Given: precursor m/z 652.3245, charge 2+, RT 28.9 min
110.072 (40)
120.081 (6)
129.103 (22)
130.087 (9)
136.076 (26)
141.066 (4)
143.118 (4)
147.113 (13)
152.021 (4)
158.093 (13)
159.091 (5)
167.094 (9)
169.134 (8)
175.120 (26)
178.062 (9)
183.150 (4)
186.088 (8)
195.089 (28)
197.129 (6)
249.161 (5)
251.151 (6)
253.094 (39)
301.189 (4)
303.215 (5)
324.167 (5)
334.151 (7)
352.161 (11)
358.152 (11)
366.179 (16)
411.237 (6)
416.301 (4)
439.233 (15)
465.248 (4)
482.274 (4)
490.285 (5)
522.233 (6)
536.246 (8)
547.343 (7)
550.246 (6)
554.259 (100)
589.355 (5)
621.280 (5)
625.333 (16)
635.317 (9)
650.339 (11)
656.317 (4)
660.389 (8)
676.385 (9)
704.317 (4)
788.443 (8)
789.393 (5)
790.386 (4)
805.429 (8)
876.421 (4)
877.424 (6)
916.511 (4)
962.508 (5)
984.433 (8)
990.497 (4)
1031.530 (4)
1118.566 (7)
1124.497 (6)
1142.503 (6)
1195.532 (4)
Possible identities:
- NASDQQAVMALR (90%)
Molecular formula: C52H90N18O19S
Calculated mass: 1302.6350 Da
Explained intensity: 13%
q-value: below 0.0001
Observed mass: 1302.634 Da
Stretches of unproven order: N1-A2, M9-L11
Assignments: a(2) = 158.093, y(1) = 175.120, b(2) = 186.088, y(4) = 490.285, y(5) = 589.355, y(6) = 660.389, y(7) = 788.443, y(8) = 916.511, y(9) = 1031.530, y(10) = 1118.566

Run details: Digestion of the proteins employed trypsin. These are HCD spectra.